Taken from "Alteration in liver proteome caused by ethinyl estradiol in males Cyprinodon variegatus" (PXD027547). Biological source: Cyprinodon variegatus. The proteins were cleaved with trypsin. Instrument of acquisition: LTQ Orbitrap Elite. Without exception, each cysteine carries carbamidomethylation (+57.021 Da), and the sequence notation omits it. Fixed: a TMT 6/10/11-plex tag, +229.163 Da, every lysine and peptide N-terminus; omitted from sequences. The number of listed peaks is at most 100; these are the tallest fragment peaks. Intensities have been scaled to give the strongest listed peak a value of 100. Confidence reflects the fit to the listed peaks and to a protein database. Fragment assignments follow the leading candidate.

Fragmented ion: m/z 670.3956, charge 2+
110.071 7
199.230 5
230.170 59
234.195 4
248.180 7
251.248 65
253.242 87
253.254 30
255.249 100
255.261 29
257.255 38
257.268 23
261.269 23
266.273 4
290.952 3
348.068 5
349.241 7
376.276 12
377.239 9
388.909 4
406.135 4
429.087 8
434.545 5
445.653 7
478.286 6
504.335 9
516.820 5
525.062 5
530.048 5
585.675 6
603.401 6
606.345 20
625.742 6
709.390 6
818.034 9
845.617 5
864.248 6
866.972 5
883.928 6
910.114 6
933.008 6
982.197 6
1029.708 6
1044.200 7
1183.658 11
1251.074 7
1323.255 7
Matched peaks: 230.170 is whole tag, 349.241 is a1, 376.276 is y1, 377.239 is b1, 478.286 is b2, 504.335 is y2, 603.401 is y3, 606.345 is b3
What it could be:
#1 FTQMVQK (0.90)
Mods: only the fixed ones | Mass error: +2.3 ppm | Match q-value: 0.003